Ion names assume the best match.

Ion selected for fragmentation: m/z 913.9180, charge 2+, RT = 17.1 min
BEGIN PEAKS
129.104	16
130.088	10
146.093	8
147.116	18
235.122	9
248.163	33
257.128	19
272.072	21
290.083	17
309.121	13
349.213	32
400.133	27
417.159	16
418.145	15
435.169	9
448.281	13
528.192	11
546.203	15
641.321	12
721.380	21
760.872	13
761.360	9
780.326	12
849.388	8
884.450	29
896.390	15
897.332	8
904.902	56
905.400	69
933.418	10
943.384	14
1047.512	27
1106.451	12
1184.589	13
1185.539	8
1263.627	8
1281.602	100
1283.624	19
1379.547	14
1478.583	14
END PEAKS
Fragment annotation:
| m/z | ion |
|---|---|
| 147.116 | y1 |
| 248.163 | y2 |
| 349.213 | y3 |
| 448.281 | y4 |
| 721.380 | y7 |
| 884.450 | y8 |
| 1047.512 | y9 |
| 641.321 | y11^2 |
| 849.388 | y14^2 |
| 290.083 | b2 |
| 418.145 | b3 |
| 546.203 | b4 |
| 780.326 | b6 |
| 943.384 | b7 |
| 1106.451 | b8 |
| 1379.547 | b11 |
| 129.104 | y1-H2O |
| 130.088 | y1-NH3 |
| 1263.627 | y11-H2O |
| 760.872 | y13-NH3^2 |
| 272.072 | b2-H2O |
| 400.133 | b3-H2O |
| 528.192 | b4-H2O |
| 904.902 | parent-H2O^2 |
| 905.400 | parent-NH3^2 |
| 235.122 | PH internal |
| 257.128 | QQ internal |
| 417.159 | C[Carbamidomethyl]QQ internal |
Possible sequences: {"EC[Carbamidomethyl]QQPHYYGSEVTTK": 0.99}
Modified residues: carbamidomethylation on C2 | Calculated monoisotopic mass: 1825.7941 Da | Precursor error: +15.0 ppm | Share of listed intensity explained: 72% | Source protein: Urokinase-type plasminogen activator (PLAU, P00749) | Protein positions: 344-358 | Organism: Homo sapiens | Measured neutral mass: 1825.821 Da | Stretches of unproven order: P5-H6, G9-E11

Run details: The sample originates from Homo sapiens. Sample details: strain: HK-2; material: cells. The protease here was trypsin. Instrument = Q Exactive; fragmentation = HCD.